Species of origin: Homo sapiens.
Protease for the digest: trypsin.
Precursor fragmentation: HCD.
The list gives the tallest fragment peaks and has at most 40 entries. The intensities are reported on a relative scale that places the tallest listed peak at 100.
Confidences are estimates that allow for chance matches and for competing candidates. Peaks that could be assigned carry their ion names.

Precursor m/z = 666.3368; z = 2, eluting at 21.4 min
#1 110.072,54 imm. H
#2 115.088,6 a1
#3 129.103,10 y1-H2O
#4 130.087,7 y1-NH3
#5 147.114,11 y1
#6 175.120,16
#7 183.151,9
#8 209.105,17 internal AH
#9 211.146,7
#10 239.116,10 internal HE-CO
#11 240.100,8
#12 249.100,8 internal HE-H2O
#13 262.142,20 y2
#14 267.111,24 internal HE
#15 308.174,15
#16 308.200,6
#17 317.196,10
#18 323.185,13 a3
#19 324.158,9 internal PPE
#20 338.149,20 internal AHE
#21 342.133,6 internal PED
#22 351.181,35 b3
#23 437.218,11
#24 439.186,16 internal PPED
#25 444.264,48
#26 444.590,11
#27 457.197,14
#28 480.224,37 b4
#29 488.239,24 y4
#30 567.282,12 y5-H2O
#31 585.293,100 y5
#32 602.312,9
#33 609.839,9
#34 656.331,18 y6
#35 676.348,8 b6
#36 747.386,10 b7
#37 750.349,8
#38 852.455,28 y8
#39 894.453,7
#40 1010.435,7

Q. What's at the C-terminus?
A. The residue is lysine (K).

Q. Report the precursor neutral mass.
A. (m/z − 1.00728) × 2 = 1330.659 Da.

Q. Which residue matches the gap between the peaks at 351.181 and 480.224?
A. Gap of 129.043 observed, consistent with residue mass 129.043 for glutamate (E).

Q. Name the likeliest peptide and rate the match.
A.
1) (+43.01)-VAHEPVAPPEDK (0.99)

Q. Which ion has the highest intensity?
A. The peak at m/z 585.293 is assigned to y5, which represents the last 5 residues (PPEDK), charge 1+.